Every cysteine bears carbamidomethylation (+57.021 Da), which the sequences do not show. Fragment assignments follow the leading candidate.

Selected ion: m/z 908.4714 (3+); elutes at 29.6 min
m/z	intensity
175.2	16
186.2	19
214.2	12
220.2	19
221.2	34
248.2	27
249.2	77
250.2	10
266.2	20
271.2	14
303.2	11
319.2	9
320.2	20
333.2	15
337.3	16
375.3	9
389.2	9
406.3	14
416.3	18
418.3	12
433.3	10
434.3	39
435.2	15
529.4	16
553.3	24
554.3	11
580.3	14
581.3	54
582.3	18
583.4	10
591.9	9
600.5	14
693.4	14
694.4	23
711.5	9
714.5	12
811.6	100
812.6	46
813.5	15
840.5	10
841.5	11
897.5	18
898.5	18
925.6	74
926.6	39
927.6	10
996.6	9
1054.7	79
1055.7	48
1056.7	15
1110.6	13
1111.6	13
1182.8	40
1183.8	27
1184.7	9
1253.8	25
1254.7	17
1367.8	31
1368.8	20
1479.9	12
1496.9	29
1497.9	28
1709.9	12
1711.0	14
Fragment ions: y1 (175.2), b2-H2O (248.2), b2-NH3 (249.2), b2 (266.2), y2 (303.2), b3-H2O (319.2), b3-NH3 (320.2), b3 (337.3), y7^2+ (406.3), y3 (416.3), b4-H2O (433.3), b4-NH3 (434.3), b4-NH3 iso1 (435.2), y4 (529.4), b5-H2O (580.3), b5-NH3 (581.3), b5-NH3 iso1 (582.3), y10^2+ (591.9), y5 (600.5), b6-H2O (693.4), b6-NH3 (694.4), b6 (711.5), y6 (714.5), y7 (811.6), y7 iso1 (812.6), b7-H2O (840.5), b7-NH3 (841.5), b8-H2O (897.5), y8 (925.6), y8 iso1 (926.6), b9-H2O or b18-H2O^2+ (996.6), y9 (1054.7), y9 iso1 (1055.7), b10-H2O (1110.6), b10-NH3 (1111.6), y10 (1182.8), y10 iso1 (1183.8), y11 (1253.8), y11 iso1 (1254.7), y12 (1367.8), y12 iso1 (1368.8), y13-NH3 (1479.9), y13 (1496.9), y13 iso1 (1497.9), y15 (1709.9), y15 iso1 (1711.0)
Top candidate: QHANFLFGVNVENAKENPNALLQR (99%)
Chemical formula: C120H187N37O36
Monoisotopic mass: 2722.3939 Da
Matched intensity: 82%
Bond coverage: 17 of 23
Taxon: Chlamydomonas reinhardtii
Residues the ladder does not order: Q1-H2, N4-L6, F7-V9, N10-V11

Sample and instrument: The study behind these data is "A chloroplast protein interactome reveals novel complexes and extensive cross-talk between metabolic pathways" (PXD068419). Sampled organism(s): Chlamydomonas reinhardtii. The enzyme used for digestion was trypsin. Mass spectrometer: Orbitrap Fusion Lumos. Expect fragment mass errors of up to 0.5 m/z.